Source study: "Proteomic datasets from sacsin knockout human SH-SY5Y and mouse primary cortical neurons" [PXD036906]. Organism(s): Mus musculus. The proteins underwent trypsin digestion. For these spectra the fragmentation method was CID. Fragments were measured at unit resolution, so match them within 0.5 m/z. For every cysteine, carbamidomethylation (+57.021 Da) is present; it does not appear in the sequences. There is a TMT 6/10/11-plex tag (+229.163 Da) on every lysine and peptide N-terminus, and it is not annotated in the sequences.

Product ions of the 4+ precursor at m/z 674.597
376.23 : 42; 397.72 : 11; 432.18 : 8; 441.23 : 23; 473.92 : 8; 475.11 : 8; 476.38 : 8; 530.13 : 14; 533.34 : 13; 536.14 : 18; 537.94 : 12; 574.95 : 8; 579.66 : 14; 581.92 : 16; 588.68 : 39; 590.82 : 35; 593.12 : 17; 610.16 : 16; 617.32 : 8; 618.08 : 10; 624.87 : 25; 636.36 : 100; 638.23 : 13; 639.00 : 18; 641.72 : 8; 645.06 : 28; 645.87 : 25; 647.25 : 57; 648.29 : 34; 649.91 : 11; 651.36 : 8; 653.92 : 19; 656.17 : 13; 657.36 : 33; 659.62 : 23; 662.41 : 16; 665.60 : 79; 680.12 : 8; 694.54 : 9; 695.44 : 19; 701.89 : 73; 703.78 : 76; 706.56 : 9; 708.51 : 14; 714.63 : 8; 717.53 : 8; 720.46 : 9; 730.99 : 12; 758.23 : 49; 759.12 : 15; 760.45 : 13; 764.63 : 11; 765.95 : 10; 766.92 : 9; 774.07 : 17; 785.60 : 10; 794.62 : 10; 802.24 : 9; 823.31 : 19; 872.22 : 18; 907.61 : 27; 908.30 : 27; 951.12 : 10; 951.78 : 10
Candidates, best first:
1. CVQEAEETLLIDIASNSGCK	99%
Chemical formula: C107[13C]8H193N27[15N]2O40S2
Monoisotopic mass: 2694.3610 Da
Cleavages seen: 10 of 19
Protein: Inositol polyphosphate 5-phosphatase OCRL (Ocrl, Q6NVF0)
Position in protein: 64-83
Precursor neutral mass: 2694.359 Da
Fragment annotation:
376.23 : 42 (y1); 397.72 : 11 (unknown); 432.18 : 8 (unknown); 441.23 : 23 (unknown); 473.92 : 8 (b6²⁺); 475.11 : 8 (unknown); 476.38 : 8 (unknown); 530.13 : 14 (unknown); 533.34 : 13 (unknown); 536.14 : 18 (y2); 537.94 : 12 (unknown); 574.95 : 8 (unknown); 579.66 : 14 (unknown); 581.92 : 16 (unknown); 588.68 : 39 (unknown); 590.82 : 35 (y9²⁺); 593.12 : 17 (unknown); 610.16 : 16 (unknown); 617.32 : 8 (b3); 618.08 : 10 (unknown); 624.87 : 25 (unknown); 636.36 : 100 (unknown); 638.23 : 13 (unknown); 639.00 : 18 (unknown); 641.72 : 8 (unknown); 645.06 : 28 (unknown); 645.87 : 25 (unknown); 647.25 : 57 (y10²⁺); 648.29 : 34 (unknown); 649.91 : 11 (unknown); 651.36 : 8 (unknown); 653.92 : 19 (unknown); 656.17 : 13 (unknown); 657.36 : 33 (unknown); 659.62 : 23 (unknown); 662.41 : 16 (unknown); 665.60 : 79 (unknown); 680.12 : 8 (unknown); 694.54 : 9 (unknown); 695.44 : 19 (unknown); 701.89 : 73 (b10²⁺); 703.78 : 76 (y11²⁺); 706.56 : 9 (unknown); 708.51 : 14 (unknown); 714.63 : 8 (unknown); 717.53 : 8 (unknown); 720.46 : 9 (unknown); 730.99 : 12 (unknown); 758.23 : 49 (b11²⁺); 759.12 : 15 (unknown); 760.45 : 13 (y12²⁺); 764.63 : 11 (unknown); 765.95 : 10 (unknown); 766.92 : 9 (unknown); 774.07 : 17 (unknown); 785.60 : 10 (unknown); 794.62 : 10 (unknown); 802.24 : 9 (unknown); 823.31 : 19 (unknown); 872.22 : 18 (unknown); 907.61 : 27 (unknown); 908.30 : 27 (b14²⁺); 951.12 : 10 (unknown); 951.78 : 10 (b15²⁺)